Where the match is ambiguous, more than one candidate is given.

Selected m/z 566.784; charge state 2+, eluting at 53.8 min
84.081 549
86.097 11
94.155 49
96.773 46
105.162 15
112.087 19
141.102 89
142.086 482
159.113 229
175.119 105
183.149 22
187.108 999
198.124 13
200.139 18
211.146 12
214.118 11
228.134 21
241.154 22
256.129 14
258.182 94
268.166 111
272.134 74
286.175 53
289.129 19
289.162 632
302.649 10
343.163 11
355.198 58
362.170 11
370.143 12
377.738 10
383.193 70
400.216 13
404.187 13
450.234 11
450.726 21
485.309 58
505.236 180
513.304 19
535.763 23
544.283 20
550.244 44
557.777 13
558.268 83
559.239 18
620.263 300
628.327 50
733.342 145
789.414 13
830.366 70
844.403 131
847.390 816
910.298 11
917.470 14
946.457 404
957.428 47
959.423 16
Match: K[+58.0055]VNIDTDNR, probability 75%; alternatively anything else, probability 25%
Observed mass: 1131.553 Da
Ions assigned: y1 175.12, y2 289.16, y3 404.19, y4 505.24, y5 620.26, y6 733.34, y7 847.39, y8 946.46, b2 286.18, b3 400.22, b4 513.30, b5 628.33, b7 844.40, y2-NH3 272.13, y7-NH3 830.37, b2-H2O 268.17, b3-NH3 383.19, a1 159.11, a2 258.18, a4 485.31, prec-H2O++ 557.78, prec-NH3++ 558.27, internal-NI-CO 200.14, internal-VN 214.12, internal-NI 228.13, internal-NID 343.16, imm(L/I) 86.10, imm(R-NH3) 112.09

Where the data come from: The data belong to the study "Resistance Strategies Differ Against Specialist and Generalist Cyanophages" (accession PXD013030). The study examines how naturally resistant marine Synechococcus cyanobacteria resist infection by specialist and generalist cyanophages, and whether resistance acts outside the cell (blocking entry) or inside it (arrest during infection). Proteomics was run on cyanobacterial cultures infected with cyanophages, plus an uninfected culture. The enzyme used for digestion was trypsin. Spectra were acquired by HCD fragmentation; the instrument was Q Exactive.